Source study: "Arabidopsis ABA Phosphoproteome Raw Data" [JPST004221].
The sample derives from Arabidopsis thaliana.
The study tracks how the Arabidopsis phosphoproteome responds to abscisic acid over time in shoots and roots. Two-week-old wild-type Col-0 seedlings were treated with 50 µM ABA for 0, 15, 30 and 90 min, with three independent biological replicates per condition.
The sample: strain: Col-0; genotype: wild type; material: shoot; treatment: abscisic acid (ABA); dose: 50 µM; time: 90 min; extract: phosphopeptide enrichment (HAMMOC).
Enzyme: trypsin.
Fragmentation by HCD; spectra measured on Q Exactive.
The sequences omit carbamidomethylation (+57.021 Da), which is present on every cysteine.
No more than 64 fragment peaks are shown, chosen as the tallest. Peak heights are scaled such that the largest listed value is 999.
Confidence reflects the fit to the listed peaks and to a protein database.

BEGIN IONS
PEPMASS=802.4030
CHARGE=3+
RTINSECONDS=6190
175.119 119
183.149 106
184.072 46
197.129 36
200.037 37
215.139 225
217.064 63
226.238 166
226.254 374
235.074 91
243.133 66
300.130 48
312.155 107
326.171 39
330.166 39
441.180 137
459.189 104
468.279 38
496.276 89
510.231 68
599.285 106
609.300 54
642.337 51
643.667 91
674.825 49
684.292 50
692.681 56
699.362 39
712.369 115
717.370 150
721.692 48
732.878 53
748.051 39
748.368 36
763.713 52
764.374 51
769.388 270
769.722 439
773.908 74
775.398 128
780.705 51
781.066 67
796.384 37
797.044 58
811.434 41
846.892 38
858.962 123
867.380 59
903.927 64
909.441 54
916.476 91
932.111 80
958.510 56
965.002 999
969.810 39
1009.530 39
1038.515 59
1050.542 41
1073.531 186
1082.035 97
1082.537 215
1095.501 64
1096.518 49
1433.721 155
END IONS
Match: EISM(+15.99)PN(+0.98)GLLPLKDIEEVGYDR
Probability correct: 99%
Alternatives: none
Formula: C105H169N25O37S
Calculated mass: 2404.1832 Da
Error: +1.7 ppm
Share of listed intensity explained: 52%
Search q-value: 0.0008
Precursor neutral mass: 2404.187 Da
Labelled peaks:
965.002: y(17)^2+
215.139: a(2)
1082.537: y(19)^2+ 13C
1073.531: y(19)-NH3^2+
1433.721: y(12)
717.370: y(12)^2+
858.962: y(15)^2+
175.119: y(1)
312.155: b(3)-H2O
459.189: b(4)-H2O
1082.035: y(19)^2+
235.074: SM(+15.99) internal
916.476: y(16)^2+
496.276: PN(+0.98)GLL internal
773.908: y(13)^2+
510.231: y(4)
781.066: precursor-CH4SO^3+
243.133: b(2)
1095.501: y(9)
217.064: SM(+15.99)-H2O internal
867.380: y(7)
1038.515: y(18)^2+
692.681: y(18)^3+
609.300: y(5)
721.692: y(19)^3+
330.166: b(3)